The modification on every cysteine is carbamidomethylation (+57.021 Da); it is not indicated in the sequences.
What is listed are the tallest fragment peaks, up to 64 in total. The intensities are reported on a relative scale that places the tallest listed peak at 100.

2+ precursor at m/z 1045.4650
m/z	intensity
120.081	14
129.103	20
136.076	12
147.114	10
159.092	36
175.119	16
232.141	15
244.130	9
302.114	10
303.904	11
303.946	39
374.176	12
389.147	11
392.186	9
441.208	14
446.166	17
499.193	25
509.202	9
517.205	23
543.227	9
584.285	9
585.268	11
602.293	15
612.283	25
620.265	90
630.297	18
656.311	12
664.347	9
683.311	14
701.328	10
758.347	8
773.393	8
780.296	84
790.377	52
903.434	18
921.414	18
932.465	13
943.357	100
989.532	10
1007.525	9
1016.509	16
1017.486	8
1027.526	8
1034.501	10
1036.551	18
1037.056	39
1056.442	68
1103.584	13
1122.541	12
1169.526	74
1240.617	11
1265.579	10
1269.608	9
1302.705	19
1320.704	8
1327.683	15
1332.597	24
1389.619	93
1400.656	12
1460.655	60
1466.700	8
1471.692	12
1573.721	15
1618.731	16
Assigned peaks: {"y1": 175.119, "y2": 232.141, "y5": 620.265, "y6": 780.296, "y7": 943.357, "y8": 1056.442, "y9": 1169.526, "y9^2": 585.268, "y10": 1332.597, "y11": 1389.619, "y12": 1460.655, "y13": 1573.721, "b5": 517.205, "b6": 630.297, "b7": 701.328, "b8": 758.347, "b9": 921.414, "b10": 1034.501, "b5-H2O": 499.193, "b6-H2O": 612.283, "b7-H2O": 683.311, "a6": 602.293, "internal WD": 302.114, "internal SWD": 389.147, "internal GSWD": 446.166, "imm Y": 136.076, "imm W": 159.092}
Assignment: AGSWDLAGYLLYCPCMGR
Probability correct: 0.99
PTMs: only the fixed ones | Chemical formula: C92H136N24O26S3 | Error: -3.1 ppm | Protein's organism: Mus musculus | Observed mass: 2088.915 Da | Termini: one end was not made by the enzyme | Order not shown by the fragments: A1-D5, P14-M16

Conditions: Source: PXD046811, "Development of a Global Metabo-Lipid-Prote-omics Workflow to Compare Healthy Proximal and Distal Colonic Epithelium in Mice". The biological source of the sample is Mus musculus. Proximal and distal colonic epithelium of healthy wild-type mice were compared using a combined metabolomics, lipidomics and proteomics workflow. Each colon region was sampled from four mice in three biopsies each. The proteomics data are label-free. Recorded for this sample: genotype: wild type; health: healthy. Peptides were generated by digestion with trypsin. Fragment spectra were generated by HCD and measured on Q Exactive HF-X.